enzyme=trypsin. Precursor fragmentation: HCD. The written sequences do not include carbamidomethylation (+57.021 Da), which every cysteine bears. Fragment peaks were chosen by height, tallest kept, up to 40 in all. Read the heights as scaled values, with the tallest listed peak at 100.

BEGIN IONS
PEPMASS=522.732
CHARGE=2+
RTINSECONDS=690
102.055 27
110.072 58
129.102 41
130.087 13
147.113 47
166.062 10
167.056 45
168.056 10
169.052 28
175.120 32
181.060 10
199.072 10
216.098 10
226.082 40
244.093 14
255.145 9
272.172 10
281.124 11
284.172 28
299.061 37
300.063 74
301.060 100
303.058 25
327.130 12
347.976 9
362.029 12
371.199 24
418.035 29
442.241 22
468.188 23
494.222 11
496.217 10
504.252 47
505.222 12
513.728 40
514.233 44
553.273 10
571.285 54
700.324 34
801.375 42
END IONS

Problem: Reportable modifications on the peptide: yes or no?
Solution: None.

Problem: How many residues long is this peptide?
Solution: 9 amino acid residues.

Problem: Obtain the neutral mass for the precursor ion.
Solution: Using (m/z − 1.00728) × 2, the mass is 1043.449 Da.

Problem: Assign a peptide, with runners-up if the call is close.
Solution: ENTEEASHK (confident, 99%)

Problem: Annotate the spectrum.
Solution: 102.055 [a1]; 110.072 [immonium H]; 129.102 [y1-H2O]; 130.087 [y1-NH3]; 147.113 [y1]; 216.098 [a2]; 226.082 [b2-H2O]; 244.093 [b2]; 284.172 [y2]; 327.130 [b3-H2O]; 442.241 [y4]; 513.728 [parent-H2O^2+]; 514.233 [parent-H2O^2+ M+1]; 553.273 [y5-H2O]; 571.285 [y5]; 700.324 [y6]; 801.375 [y7]

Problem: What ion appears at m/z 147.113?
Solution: The peak at m/z 147.113 belongs to y1, i.e. the last residue (K), charge 1+.

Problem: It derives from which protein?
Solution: Zinc finger and BTB domain-containing protein 11 (ZBTB11, O95625), residues 562 to 570.

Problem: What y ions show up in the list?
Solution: y1, y2, y4, y5, y6 and y7.

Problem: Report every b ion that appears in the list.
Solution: b2.